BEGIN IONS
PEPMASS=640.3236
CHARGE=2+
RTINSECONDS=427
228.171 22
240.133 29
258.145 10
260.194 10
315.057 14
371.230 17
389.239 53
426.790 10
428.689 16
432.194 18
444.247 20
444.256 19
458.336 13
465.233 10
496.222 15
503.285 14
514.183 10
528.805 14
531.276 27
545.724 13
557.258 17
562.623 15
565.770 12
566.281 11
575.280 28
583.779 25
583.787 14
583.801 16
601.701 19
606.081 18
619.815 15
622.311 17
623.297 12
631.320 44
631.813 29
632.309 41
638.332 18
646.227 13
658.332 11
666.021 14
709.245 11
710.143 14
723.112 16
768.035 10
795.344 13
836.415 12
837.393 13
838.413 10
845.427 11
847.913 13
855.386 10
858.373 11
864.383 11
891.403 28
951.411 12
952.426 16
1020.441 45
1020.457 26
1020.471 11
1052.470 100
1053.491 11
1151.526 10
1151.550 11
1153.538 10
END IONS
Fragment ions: y2 +KL at 260.194; y3 +E at 389.239; y8 at 836.415; y9 +D at 951.411; y10 +T at 1052.470; y11 +V at 1151.550; b2 +KV at 228.171; b4 +TD at 444.247; b5 +S at 531.276; b9 at 891.403; b10 +E at 1020.441; y3-H2O at 371.230; b11-H2O^2+ at 565.770; a5 at 503.285; precursor-H2O^2+ at 631.320; precursor-NH3^2+ at 631.813; precursor-NH3^2+ M+1 at 632.309
ID: KVTDSGSSEEKL (firm, 99%)
Modifications: none | Formula: C52H90N14O23 | Neutral mass: 1278.633 Da | Order taken from the database: G6-E9, K11-L12

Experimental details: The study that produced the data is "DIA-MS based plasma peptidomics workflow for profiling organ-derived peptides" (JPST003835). The sample comes from Mus musculus. Conditions of this sample: material: plasma; extract: endogenous peptide extract. The peptides went into the measurement without being digested by a protease. The mass spectrometer was timsTOF HT.